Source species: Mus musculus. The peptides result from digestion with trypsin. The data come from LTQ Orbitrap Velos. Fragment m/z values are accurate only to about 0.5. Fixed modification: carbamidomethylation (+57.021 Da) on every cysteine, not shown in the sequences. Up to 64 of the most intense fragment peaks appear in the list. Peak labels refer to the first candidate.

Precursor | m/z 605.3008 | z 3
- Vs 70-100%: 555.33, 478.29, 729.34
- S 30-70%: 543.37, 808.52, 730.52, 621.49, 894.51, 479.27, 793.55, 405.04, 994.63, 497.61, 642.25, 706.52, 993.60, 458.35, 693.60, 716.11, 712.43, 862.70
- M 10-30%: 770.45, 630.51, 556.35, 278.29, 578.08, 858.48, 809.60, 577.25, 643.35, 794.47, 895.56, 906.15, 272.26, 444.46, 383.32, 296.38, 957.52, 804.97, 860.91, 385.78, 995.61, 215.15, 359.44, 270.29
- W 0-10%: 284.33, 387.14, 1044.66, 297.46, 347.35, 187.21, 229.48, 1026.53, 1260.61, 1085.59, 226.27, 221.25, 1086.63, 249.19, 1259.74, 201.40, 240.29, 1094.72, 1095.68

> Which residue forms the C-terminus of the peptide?
Arginine, R.

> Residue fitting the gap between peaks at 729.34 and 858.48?
Taking the difference yields 129.14, in agreement with glutamate (E), residue mass 129.04.

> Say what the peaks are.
[(458.35, "y4+"), (229.48, "y4++"), (555.33, "y5+ +P"), (278.29, "y5++"), (729.34, "y7+ +SS"), (858.48, "y8+ +E"), (1044.66, "y9+ +W"), (770.45, "b6+"), (385.78, "b6++"), (1085.59, "b8+ +WE"), (543.37, "b8++"), (1259.74, "b10+ +SS"), (630.51, "b10++"), (1026.53, "y9-H2O+"), (621.49, "b10-H2O++"), (642.25, "y6+ or b5+"), (556.35, "y5+ isotope"), (730.52, "y7+ isotope"), (1086.63, "b8+ isotope")]

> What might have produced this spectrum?
* KTEPWQWESSPPSVR (near certain)

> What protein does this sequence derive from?
Spermidine/spermine N(1)-acetyltransferase-like protein 1 (Satl1, Q9D5N8), residues 185 to 199.

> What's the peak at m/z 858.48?
m/z 858.48 corresponds to y8+, i.e. the last 8 residues (ESSPPSVR), charge 1+.